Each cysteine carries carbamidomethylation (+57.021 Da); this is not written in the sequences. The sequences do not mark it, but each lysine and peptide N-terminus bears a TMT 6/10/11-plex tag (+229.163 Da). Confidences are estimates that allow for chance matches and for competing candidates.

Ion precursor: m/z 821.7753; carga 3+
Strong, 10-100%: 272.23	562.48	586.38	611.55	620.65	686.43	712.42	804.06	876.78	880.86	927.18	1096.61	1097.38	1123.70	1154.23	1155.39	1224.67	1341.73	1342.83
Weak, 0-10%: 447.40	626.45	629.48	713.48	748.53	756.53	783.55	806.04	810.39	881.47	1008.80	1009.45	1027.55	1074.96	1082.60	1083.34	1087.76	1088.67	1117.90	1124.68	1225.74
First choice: SGPLQPVNSDSALNSRPLEPR (low)
Matched peaks: 1096.61 (b19^2) | 620.65 (y11^2) | 272.23 (y2) | 712.42 (b5) | 1224.67 (b10) | 876.78 (y16^2) | 611.55 (y5 or y11-18^2) | 927.18 (b16^2) | 1087.76 (b19-18^2) | 713.48 (b5+i) | 1225.74 (b10+i) | 748.53 (b13^2)

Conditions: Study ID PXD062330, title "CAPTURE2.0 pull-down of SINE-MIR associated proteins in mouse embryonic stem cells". The analysed material came from Mus musculus. Experimental condition: strain: embryonic stem cells; material: cells; extract: CAPTURE2.0 biotin pull-down (biotinylated dCas9 with MIR-targeting sgRNAs). Digestion protease: trypsin. Spectra were recorded on Orbitrap Eclipse using CID fragmentation. Fragment m/z values are accurate only to about 0.5.